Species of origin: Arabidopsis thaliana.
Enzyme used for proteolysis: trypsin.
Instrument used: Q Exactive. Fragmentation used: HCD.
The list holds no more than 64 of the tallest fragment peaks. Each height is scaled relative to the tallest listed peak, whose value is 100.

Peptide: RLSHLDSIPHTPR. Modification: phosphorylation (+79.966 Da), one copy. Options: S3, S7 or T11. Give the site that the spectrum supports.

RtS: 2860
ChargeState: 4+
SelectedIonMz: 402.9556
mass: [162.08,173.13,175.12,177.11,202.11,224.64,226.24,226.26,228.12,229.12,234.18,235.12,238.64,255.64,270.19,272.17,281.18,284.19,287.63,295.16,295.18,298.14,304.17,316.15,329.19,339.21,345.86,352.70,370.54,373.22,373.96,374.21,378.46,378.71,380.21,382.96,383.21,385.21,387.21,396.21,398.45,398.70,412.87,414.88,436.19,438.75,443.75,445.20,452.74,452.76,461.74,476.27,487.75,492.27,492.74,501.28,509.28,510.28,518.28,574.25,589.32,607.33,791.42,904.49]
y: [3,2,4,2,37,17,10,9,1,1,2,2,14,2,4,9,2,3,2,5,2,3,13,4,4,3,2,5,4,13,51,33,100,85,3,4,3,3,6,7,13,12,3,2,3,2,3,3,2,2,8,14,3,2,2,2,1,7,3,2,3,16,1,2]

The modification is on S3: RLS(ph)HLDSIPHTPR. A modification at S3 accounts for b4^2 at 287.63, y8^2 at 461.74 and y9^2 at 518.28, whereas one at S7 does not. S3 fits y5^2 at 304.17, y3 at 373.22 and y5 at 607.33; the alternative, T11, fails to.

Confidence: secure
Assignments: 175.12 y1, 229.12 internal LD, 235.12 internal PH, 238.64 b4-H3PO4^2, 255.64 y4^2, 270.19 b2, 272.17 y2, 287.63 b4^2, 295.16 y5-H2O^2, 295.18 b5-H3PO4^2, 298.14 internal LDS-H2O, 304.17 y5^2, 316.15 internal LDS, 339.21 b3-H3PO4, 345.86 y9^3, 352.70 b6-H3PO4^2, 373.22 y3, 378.46 p-H3PO4^4, 378.71 p-H3PO4^4 13C, 396.21 b7-H3PO4^2, 398.45 p-H2O^4, 398.70 p-NH3^4, 412.87 b10^3, 436.19 b7-H2O^2, 445.20 b7^2, 452.74 y8-H2O^2, 461.74 y8^2, 476.27 b4-H3PO4, 492.27 y4-H2O, 492.74 b8-H2O^2, 501.28 b9-H3PO4^2, 509.28 y9-H2O^2, 510.28 y4, 518.28 y9^2, 574.25 b4, 589.32 y5-H2O, 607.33 y5, 791.42 b7-H3PO4, 904.49 b8-H3PO4